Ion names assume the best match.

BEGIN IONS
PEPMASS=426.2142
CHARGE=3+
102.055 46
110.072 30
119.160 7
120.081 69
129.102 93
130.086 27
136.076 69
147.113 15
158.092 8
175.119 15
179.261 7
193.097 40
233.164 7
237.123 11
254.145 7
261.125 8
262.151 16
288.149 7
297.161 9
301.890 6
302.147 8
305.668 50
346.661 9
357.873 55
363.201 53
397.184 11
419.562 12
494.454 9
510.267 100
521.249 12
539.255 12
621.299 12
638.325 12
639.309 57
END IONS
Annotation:
175.119 y1 +R
262.151 y2 +S
363.201 y3 +T
510.267 y4 +F
639.309 y5 +E
539.255 b5
638.325 b6 +V
158.092 y1-17
521.249 b5-18
261.125 b5-18(2+)
621.299 b6-17
102.055 Imm-E
110.072 Imm-H
120.081 Imm-F
Assignment: KHDGTVEFTSR
Conf.: 0.99
Calculated monoisotopic mass: 1275.6208 Da
Precursor error: +0.0 ppm
Intensity explained: 50%
Backbone bonds with an ion: 6 of 10
Precursor neutral mass: 1275.621 Da

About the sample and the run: The sample was obtained from Nematostella vectensis. Digestion was done with trypsin. Tandem mass spectra were obtained on Q Exactive. Fragment m/z values are singly charged equivalents where a charge could be assigned, and as recorded otherwise.